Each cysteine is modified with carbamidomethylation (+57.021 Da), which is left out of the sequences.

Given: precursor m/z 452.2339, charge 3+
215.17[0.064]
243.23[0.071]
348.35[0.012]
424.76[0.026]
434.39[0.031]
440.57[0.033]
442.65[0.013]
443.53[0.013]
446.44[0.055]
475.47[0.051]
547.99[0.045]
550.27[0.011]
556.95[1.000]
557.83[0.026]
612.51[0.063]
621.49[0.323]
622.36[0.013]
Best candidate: LEYTGIKSDGSGK
Est. probability: 99%
Modifications: none | Molecular formula: C58H95N15O22 | Matched intensity: 89% | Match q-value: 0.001 | Observed mass: 1353.680 Da
Peak annotations: 556.95 -> y11++ | 621.49 -> y12++ | 243.23 -> b2 | 215.17 -> a2 | 612.51 -> y12-H2O++ | 475.47 -> y10++ | 547.99 -> y11-H2O++ | 424.76 -> y9++ | 550.27 -> y6

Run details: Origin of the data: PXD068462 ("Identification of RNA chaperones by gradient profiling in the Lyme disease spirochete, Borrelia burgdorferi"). Organism of origin: Borreliella burgdorferi. Proteins were proteolysed with trypsin. Recorded with CID fragmentation (instrument: LTQ Orbitrap Velos). The fragment scans are low resolution (about ±0.5 m/z).